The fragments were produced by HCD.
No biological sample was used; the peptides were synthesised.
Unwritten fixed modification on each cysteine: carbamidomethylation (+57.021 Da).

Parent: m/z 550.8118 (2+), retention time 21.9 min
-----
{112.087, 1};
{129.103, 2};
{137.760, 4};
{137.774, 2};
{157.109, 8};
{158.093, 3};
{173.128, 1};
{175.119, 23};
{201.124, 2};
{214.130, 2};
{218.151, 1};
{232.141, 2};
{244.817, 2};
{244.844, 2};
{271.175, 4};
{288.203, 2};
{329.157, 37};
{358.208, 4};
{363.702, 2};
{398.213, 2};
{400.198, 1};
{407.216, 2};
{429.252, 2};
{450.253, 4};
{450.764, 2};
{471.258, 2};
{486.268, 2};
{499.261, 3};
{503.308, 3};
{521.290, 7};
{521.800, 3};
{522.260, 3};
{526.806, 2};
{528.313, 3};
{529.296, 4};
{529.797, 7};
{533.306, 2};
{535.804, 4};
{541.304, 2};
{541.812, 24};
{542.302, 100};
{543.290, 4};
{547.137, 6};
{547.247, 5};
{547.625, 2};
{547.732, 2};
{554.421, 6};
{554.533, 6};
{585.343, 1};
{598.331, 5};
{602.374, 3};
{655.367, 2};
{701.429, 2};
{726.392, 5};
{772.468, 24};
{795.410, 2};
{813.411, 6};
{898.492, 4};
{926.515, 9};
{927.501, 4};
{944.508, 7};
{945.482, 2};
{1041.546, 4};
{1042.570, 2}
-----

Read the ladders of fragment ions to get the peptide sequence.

The precursor ion at m/z 550.8118 carries charge 2+, so its neutral mass is 1099.609 Da.

The y-ion series, read from the C-terminus, with a start of 19.018 (water plus a proton):
y1 175.119: +156.101 = R
y2 288.203: +113.084 = L/I
y? 701.429: +413.226 = a gap that this step does not resolve
y? 772.468: +71.039 = A
y? 944.508: +172.040 = possibly D + G
From the last y ion up to MH+: 156.11 = R

Series: b; read from: N-terminus; start: a proton (1.007):
b2 214.130: +213.123 = possibly G + R, or N + V
b3 329.157: +115.027 = D
b4 400.198: +71.041 = A
b5 499.261: +99.063 = V
b6 598.331: +99.070 = V
b? 726.392: +128.061 = possibly Q, or A + G
b? 813.411: +87.019 = S
From the final b ion to the whole peptide (MH+ minus water): 269.19 = possibly L/I + R

b 214.130 plus y 944.508 differs from the neutral mass plus two protons by 57.01 = G

These steps get as far as RGDAVV[128.061 Da]SLR, leaving the gaps open. L stands for leucine or isoleucine, which have the same mass.

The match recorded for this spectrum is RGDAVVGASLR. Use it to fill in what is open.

128.061: GA, 128.059 by calculation
The whole peptide comes to 1099.610 Da, against 1099.609 measured.

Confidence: 99%
Matched peaks: imm(R-NH3) = 112.087; y1-H2O = 157.109; y1-NH3 = 158.093; int(SL-CO) = 173.128; y1 = 175.119; int(SL) = 201.124; b2 = 214.130; y2-NH3 = 271.175; y2 = 288.203; b3 = 329.157; y3-NH3 = 358.208; b8++ = 363.702; b9-H2O++ = 398.213; b4 = 400.198; b9++ = 407.216; y4-NH3 = 429.252; y5-NH3 = 486.268; b5 = 499.261; p-H2O++ = 541.812; p-NH3++ = 542.302; y6-NH3 = 585.343; b6 = 598.331; y7 = 701.429; b8 = 726.392; y8 = 772.468; b9-H2O = 795.410; b9 = 813.411; b10 = 926.515; y10-NH3 = 927.501; y10 = 944.508